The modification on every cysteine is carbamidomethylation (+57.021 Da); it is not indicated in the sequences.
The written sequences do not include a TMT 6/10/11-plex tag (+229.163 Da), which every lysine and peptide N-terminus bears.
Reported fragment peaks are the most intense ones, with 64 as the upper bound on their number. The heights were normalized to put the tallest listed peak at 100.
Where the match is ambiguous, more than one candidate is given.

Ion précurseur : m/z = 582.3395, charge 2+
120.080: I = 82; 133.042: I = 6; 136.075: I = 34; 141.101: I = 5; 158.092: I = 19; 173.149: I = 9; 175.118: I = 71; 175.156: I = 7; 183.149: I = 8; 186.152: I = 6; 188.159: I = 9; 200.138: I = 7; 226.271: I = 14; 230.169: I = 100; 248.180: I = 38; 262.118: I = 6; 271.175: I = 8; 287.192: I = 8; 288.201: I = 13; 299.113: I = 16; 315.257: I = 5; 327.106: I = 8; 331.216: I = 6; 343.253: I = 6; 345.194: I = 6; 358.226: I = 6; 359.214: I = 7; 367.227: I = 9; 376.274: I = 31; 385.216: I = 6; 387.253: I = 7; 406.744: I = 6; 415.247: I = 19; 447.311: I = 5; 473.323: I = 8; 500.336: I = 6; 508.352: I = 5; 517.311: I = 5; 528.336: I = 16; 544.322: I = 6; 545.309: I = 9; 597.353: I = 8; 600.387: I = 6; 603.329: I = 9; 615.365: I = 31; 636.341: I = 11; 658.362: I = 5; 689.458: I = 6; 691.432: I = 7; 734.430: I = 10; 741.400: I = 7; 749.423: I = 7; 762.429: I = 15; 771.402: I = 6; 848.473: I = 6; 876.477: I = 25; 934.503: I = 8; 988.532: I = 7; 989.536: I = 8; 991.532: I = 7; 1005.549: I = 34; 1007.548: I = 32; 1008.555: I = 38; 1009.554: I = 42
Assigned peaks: 175.118 y(1) +R; 288.201 y(2) +L; 636.341 y(5) +SFN; 749.423 y(6) +L; 287.192 b(1) +G; 415.247 b(2) +Q; 528.336 b(3) +L; 615.365 b(4) +S; 762.429 b(5) +F; 876.477 b(6) +N; 158.092 y(1)-NH3; 271.175 y(2)-NH3; 385.216 y(3)-NH3; 597.353 b(4)-H2O; 387.253 a(2); 500.336 a(3); 848.473 a(6); 120.080 immonium F; 230.169 intact tag
Proposed peptide: GQLSFNLR, 99%
Modifications: only the fixed ones; Molecular formula: C49[13C]4H87N14[15N]O14; Monoisotopic mass: 1162.6661 Da; Mass error: -1.5 ppm; Explained intensity: 47%; Backbone bonds with an ion: 7 of 7; Protein: Neural cell adhesion molecule L1 (L1CAM, P32004); Neutral mass: 1162.664 Da; Stretches of unproven order: none

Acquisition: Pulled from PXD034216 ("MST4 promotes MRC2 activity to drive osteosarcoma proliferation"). Organism of origin: Homo sapiens. Sample details: strain: SaOS-2; material: osteosarcoma cells; tmt mix: MST4 overexpression and empty vector control, three replicates each. Protease for the digest: trypsin. Run on Orbitrap Fusion, fragmented with HCD.